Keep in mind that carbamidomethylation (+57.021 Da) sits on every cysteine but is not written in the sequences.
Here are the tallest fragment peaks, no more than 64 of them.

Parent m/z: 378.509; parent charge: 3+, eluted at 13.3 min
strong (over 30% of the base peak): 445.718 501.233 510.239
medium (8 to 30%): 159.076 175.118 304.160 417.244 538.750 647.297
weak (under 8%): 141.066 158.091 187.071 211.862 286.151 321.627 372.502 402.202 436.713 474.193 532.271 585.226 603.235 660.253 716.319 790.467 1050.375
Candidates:
- GGESRDDIER	0.99
Mods: none; Elemental formula: C43H72N16O20; Theoretical neutral mass: 1132.5109 Da; Share of listed intensity explained: 91%; Bonds covered: 9 of 9; Protein match: Putative ammonia monooxygenase-associated protein (amoX, A0A060HKG4); Specificity: one end was not made by the enzyme; Order taken from the database: none
Assigned peaks: 445.718 [y7^2]; 510.239 [y8^2]; 501.233 [y8-18^2]; 175.118 [y1]; 304.160 [y2]; 538.750 [y9^2]; 417.244 [y3]; 647.297 [y5]; 159.076 [internal-GE-28]; 585.226 [b6-17]; 187.071 [internal-GE]; 474.193 [internal-SRDD]; 436.713 [y7-18^2]; 532.271 [y4]; 402.202 [y6^2]; 286.151 [y2-18]; 372.502 [p-18^3]; 158.091 [y1-17]

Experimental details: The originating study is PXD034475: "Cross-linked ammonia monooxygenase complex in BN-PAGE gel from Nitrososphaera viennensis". organism=Nitrososphaera viennensis EN76. Membranes from ultracentrifugation, DDM extraction, BN-PAGE; AMO band cut and cross-linked in-gel with DSSO, trypsin digestion; nano-LC (UltiMate 3000 RSLC) on Q Exactive HF-X, with or without FAIMS at CV -40/-55/-70 V. Recorded for this sample: strain: EN76; material: membrane protein complex (ammonia monooxygenase band); treatment: DSSO cross-linking; medium: freshwater medium with ammonium chloride and pyruvate, continuous culture; extract: DDM membrane extract, BN-PAGE band 7. Proteolytic enzyme: trypsin. Fragmented using HCD.